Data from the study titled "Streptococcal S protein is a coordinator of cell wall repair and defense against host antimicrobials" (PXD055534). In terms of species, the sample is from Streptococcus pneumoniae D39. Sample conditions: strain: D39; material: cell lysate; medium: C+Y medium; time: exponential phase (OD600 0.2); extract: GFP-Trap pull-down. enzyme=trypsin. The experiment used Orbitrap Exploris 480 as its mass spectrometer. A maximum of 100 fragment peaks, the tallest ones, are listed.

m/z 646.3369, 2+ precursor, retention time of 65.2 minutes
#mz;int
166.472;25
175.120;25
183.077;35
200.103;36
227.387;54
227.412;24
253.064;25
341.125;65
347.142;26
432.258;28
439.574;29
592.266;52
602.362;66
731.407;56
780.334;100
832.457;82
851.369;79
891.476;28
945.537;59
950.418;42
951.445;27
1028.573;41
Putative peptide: AQM(+15.99)LTEGIVASR - secure
Molecular formula: C53H94N16O19S
Monoisotopic mass: 1290.6602 Da
Precursor mass error: -0.7 ppm
Explained intensity: 45%
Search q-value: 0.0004
Protein: Endonuclease MutS2 (mutS2, Q04M67)
Residues: 177-188
Species: Streptococcus pneumoniae
Assignments: 832.46 y8+, 602.36 y6+, 945.54 y9+, 731.41 y7+, 1028.57 y10-CH4SO+, 200.10 b2+, 183.08 b2-NH3+, 432.26 y4+, 347.14 b3+, 175.12 y1+